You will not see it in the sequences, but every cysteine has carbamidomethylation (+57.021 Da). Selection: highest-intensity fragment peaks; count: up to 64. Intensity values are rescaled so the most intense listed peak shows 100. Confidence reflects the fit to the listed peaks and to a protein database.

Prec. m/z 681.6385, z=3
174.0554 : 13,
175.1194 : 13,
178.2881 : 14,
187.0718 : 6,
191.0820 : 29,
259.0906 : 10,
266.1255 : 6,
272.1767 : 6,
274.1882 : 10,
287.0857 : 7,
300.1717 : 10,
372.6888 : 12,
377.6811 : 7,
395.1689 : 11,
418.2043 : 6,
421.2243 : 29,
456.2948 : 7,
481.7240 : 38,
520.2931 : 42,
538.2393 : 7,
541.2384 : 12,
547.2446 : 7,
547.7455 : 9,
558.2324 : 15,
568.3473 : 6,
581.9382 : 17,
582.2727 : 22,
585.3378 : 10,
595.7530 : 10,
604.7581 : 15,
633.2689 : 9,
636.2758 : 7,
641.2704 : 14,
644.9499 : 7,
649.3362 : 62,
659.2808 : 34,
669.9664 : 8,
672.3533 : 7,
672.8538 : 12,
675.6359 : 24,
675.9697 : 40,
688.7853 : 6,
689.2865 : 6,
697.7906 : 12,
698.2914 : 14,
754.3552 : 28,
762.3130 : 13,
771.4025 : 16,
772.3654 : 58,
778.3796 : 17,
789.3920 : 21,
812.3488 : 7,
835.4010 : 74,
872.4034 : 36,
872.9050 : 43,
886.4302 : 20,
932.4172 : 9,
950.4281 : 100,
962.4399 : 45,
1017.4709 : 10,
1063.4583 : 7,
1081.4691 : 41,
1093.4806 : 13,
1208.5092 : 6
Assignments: 175.1194 [y1]; 274.1882 [y2]; 421.2243 [y3]; 520.2931 [y4]; 649.3362 [y5]; 778.3796 [y6]; 835.4010 [y7]; 418.2043 [y7++]; 950.4281 [y8]; 1081.4691 [y9]; 541.2384 [y9++]; 636.2758 [y10++]; 266.1255 [b3]; 395.1689 [b4]; 558.2324 [b5]; 659.2808 [b6]; 772.3654 [b7]; 962.4399 [b8]; 481.7240 [b8++]; 1093.4806 [b9]; 547.2446 [b9++]; 1208.5092 [b10]; 604.7581 [b10++]; 633.2689 [b11++]; 697.7906 [b12++]; 762.3130 [b13++]; 456.2948 [y4-CH4SO]; 585.3378 [y5-CH4SO]; 771.4025 [y7-CH4SO]; 886.4302 [y8-CH4SO]; 932.4172 [y8-H2O]; 1017.4709 [y9-CH4SO]; 1063.4583 [y9-H2O]; 641.2704 [b6-H2O]; 754.3552 [b7-H2O]; 377.6811 [b7-H2O++]; 538.2393 [b9-H2O++]; 595.7530 [b10-H2O++]; 688.7853 [b12-H2O++]; 675.6359 [prec-H2O+++]; 675.9697 [prec-NH3+++]; 187.0718 [int(GE)]; 547.7455 [b9++ isotope]; 689.2865 [b12-H2O++ isotope]; 698.2914 [b12++ isotope]
Top hit: AGHEYTLW(kyn)MDGEEVM(ox)VR
Confidence in the match: 90%
Also possible: -
Mods: oxidation to kynurenine on W8 and oxidation on M15
Formula: C87H131N23O30S2
Calculated mass: 2041.8874 Da
Precursor error: +3.1 ppm
Matched intensity: 77%
Bond coverage: 14 of 16
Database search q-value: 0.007
Organism: Escherichia coli
Order taken from the database: A1-H3

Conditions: The analysed material came from Escherichia coli. Conditions of this sample: fraction: peptide SEC fraction 11. Digestion: trypsin. The spectra come from Orbitrap Fusion Lumos, and fragmentation was by HCD.